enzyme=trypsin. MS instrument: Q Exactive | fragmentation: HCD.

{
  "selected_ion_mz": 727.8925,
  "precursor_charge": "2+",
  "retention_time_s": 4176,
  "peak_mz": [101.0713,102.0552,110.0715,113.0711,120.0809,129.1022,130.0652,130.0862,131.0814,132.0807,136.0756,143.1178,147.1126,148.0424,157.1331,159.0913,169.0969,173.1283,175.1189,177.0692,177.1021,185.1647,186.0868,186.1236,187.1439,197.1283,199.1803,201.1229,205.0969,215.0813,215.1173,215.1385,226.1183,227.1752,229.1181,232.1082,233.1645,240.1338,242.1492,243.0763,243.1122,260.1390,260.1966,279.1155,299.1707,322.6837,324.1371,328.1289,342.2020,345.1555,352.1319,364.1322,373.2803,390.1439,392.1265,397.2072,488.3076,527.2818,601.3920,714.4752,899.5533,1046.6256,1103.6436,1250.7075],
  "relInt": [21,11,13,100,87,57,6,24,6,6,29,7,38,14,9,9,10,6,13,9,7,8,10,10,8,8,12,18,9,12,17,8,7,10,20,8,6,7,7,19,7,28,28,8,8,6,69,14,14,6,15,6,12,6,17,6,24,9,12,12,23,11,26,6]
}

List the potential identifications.
1) (+57.02)-M(+15.99)FGFGQLIDILK (0.90)

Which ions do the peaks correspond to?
{"101.0713": "imm. Q", "120.0809": "imm. F", "129.1022": "y1-H2O", "130.0862": "y1-NH3", "147.1126": "y1", "177.0692": "a1", "260.1966": "y2", "299.1707": "internal-GQL", "324.1371": "a2", "342.2020": "internal-LID", "345.1555": "b3-CH4SO", "352.1319": "b2", "373.2803": "y3", "488.3076": "y4", "601.3920": "y5", "714.4752": "y6", "899.5533": "y8", "1046.6256": "y9", "1103.6436": "y10", "1250.7075": "y11"}

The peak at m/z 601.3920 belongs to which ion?
The ion observed at m/z 601.3920 is y5. It represents the last 5 residues (IDILK), charge 1+.

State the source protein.
Phosphate acetyltransferase (pta, C7GFE6), residues 20 to 31.

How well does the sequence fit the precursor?
The theoretical m/z is 727.8892, which gives an error of +4.5 ppm.

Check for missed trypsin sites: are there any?
Count: 0.